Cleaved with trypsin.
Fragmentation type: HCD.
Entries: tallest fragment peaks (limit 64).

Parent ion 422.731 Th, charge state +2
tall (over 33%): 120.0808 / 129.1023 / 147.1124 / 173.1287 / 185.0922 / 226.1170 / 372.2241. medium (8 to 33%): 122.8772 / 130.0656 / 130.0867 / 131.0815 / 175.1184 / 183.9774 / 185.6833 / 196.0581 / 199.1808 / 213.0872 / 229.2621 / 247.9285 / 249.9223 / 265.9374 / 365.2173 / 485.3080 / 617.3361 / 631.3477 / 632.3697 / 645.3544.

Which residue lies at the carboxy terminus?
Lysine, written K.

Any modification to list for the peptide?
No, none.

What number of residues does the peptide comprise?
A total of 7 residues.

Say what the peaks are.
{"y1 +K": 147.1124, "y3 +PQ": 372.2241, "y4 +L": 485.3080, "y5 +F": 632.3697, "y6^2 +P": 365.2173, "b2 +DP": 213.0872, "y1-H2O": 129.1023, "y1-NH3": 130.0867, "a2": 185.0922, "int(PQ)": 226.1170, "immonium F": 120.0808}

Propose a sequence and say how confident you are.
  DPFLPQK, 98%

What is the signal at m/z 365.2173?
m/z 365.2173 corresponds to y6^2, i.e. the last 6 residues (PFLPQK), charge 2+.

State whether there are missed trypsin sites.
None present.

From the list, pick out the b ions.
b2.

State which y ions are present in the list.
y1, y3, y4, y5 and y6.